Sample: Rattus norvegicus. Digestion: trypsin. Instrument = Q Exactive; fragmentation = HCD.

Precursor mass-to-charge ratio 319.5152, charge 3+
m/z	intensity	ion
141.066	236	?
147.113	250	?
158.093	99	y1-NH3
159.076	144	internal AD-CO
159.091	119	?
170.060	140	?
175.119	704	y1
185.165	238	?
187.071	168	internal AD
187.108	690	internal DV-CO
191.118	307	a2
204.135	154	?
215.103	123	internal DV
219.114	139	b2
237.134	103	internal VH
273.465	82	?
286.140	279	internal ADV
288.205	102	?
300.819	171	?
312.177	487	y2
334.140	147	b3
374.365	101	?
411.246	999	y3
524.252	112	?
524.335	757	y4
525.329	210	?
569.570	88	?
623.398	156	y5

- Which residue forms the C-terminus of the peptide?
  That is arginine (R).

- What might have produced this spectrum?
  FADVIVHR, 99%

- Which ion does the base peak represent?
  m/z 411.246 is assigned as y3, that is, the last 3 residues (VHR), charge 1+.

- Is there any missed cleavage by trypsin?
  No missed cleavages.

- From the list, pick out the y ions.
  y1, y2, y3, y4 and y5.

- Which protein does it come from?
  DIS3-like exonuclease 2 (Dis3l2, A0A0G2K6W6), residues 718 to 725.